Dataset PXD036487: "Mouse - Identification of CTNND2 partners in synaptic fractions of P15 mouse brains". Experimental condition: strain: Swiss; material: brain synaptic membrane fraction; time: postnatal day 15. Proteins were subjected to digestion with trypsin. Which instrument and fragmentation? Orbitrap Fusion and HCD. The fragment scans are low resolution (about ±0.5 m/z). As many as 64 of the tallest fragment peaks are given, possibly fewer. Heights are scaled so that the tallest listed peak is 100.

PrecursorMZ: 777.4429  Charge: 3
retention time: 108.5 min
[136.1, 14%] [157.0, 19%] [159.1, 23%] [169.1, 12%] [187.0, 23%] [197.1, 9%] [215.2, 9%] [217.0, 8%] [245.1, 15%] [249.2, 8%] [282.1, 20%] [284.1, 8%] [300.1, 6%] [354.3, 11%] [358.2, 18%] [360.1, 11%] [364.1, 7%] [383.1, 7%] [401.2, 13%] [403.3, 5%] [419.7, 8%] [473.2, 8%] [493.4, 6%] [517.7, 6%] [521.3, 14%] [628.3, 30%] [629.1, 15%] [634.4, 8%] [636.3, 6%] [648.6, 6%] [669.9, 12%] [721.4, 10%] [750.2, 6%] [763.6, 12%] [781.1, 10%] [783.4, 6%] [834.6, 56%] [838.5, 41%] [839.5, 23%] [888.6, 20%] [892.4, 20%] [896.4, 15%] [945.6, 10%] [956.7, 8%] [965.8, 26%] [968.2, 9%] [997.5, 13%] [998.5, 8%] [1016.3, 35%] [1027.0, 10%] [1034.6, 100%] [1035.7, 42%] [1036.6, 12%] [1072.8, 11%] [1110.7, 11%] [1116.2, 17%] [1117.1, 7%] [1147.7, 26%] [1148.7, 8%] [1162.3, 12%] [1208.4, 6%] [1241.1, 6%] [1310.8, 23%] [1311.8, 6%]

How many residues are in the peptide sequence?
Its length is 20 residues.

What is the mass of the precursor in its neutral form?
The neutral mass is 2329.307 Da, from (m/z − 1.00728) × 3.

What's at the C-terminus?
Lysine, K.

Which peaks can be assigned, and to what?
136.1 [Y immonium] | 159.1 [a2] | 169.1 [b2-H2O] | 187.0 [b2] | 282.1 [b3-H2O] | 300.1 [b3] | 383.1 [b4-H2O] | 401.2 [b4] | 403.3 [y3] | 419.7 [y7^2+] | 517.7 [y9^2+] | 628.3 [y5] | 629.1 [y5 isotope] | 834.6 [y14^2+] | 838.5 [y7] | 839.5 [y7 isotope] | 892.4 [y15^2+] | 956.7 [y16-H2O^2+] | 965.8 [y16^2+] | 1016.3 [y17^2+] | 1034.6 [y9] | 1035.7 [y9 isotope] | 1072.8 [y18^2+] | 1116.2 [y19^2+] | 1147.7 [y10] | 1148.7 [y10 isotope] | 1310.8 [y11] | 1311.8 [y11 isotope]

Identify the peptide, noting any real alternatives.
VSITFDPFLYLPVPLPQKQK [secure, 99%]

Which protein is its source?
Ubiquitin carboxyl-terminal hydrolase 19 (Usp19, Q3UJD6), residues 704 to 723.

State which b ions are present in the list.
b2, b3 and b4.

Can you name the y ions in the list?
y3, y5, y7, y9, y10, y11, y14, y15, y16, y17, y18 and y19.

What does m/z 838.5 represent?
That peak, m/z 838.5, is y7: the last 7 residues (PLPQKQK), charge 1+.